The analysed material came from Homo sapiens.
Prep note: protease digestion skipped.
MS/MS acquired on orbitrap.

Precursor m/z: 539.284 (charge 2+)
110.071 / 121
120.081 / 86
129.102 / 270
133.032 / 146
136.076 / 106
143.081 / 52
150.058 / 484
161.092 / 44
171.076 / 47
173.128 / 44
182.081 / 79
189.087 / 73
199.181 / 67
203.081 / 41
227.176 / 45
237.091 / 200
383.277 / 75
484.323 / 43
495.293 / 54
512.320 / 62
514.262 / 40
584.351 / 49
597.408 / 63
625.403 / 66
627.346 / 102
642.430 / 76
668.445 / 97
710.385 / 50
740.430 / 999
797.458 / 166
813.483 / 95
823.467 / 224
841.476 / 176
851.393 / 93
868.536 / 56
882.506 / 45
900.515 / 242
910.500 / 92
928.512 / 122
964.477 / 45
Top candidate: ILRELDTSM
How sure: confident, 99%
Modifications: none
Molecular formula: C45H80N12O16S
Calculated monoisotopic mass: 1076.5536 Da
Bonds covered: 8 of 8
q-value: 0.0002
Neutral mass: 1076.553 Da
Order not shown by the fragments: none
Marked peaks:
m/z 150.058: y1
m/z 161.092: internal TS-CO
m/z 171.076: internal TS-H2O
m/z 189.087: internal TS
m/z 199.181: a2
m/z 227.176: b2
m/z 237.091: y2
m/z 383.277: b3
m/z 484.323: a4
m/z 495.293: b4-NH3
m/z 512.320: b4
m/z 514.262: internal RELD
m/z 597.408: a5
m/z 625.403: b5
m/z 740.430: b6
m/z 813.483: a7
m/z 823.467: b7-H2O
m/z 841.476: b7
m/z 851.393: y7
m/z 900.515: a8
m/z 910.500: b8-H2O
m/z 928.512: b8
m/z 964.477: y8